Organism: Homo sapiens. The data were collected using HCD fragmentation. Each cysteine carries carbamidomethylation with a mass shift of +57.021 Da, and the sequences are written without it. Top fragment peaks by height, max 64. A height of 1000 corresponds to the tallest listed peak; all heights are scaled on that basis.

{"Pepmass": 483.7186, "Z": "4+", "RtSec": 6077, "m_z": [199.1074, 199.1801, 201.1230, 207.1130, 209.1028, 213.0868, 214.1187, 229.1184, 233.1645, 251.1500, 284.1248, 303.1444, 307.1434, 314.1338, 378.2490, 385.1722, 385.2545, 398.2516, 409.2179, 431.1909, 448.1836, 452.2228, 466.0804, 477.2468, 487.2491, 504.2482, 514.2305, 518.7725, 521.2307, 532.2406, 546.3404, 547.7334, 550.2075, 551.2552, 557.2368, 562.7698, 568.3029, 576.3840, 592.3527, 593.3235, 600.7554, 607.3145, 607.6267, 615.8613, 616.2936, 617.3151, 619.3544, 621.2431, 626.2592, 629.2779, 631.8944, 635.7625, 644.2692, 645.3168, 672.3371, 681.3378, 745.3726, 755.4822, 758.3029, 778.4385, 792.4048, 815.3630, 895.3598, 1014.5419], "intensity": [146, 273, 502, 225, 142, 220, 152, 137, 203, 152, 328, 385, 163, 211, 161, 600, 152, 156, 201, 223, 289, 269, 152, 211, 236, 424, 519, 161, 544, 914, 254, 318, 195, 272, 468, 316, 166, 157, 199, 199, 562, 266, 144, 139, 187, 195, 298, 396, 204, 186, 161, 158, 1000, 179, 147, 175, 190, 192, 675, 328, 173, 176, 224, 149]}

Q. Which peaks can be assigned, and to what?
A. 199.1074: b2, 284.1248: int. PDA, 303.1444: y2, 314.1338: b3, 385.1722: b4, 431.1909: int. PDAF, 448.1836: y7(2+), 504.2482: a5, 514.2305: b5-H2O, 532.2406: b5, 550.2075: y4, 557.2368: y9(2+), 600.7554: y10(2+), 621.2431: y5, 644.2692: y11(2+), 645.3168: b6, 758.3029: y6, 815.3630: b15(2+), 895.3598: y7

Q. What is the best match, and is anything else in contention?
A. TPDAFISSFAHHASCHF - almost certain

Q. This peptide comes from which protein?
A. Mucosa-associated lymphoid tissue lymphoma translocation protein 1 (MALT1, Q9UDY8), residues 782 to 798.

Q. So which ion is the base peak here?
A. The signal at m/z 644.2692 corresponds to y11(2+), namely the last 11 residues (SSFAHHASCHF), charge 2+.

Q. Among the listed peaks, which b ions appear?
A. b2, b3, b4, b5, b6 and b15.

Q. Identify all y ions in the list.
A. y2, y4, y5, y6, y7, y9, y10 and y11.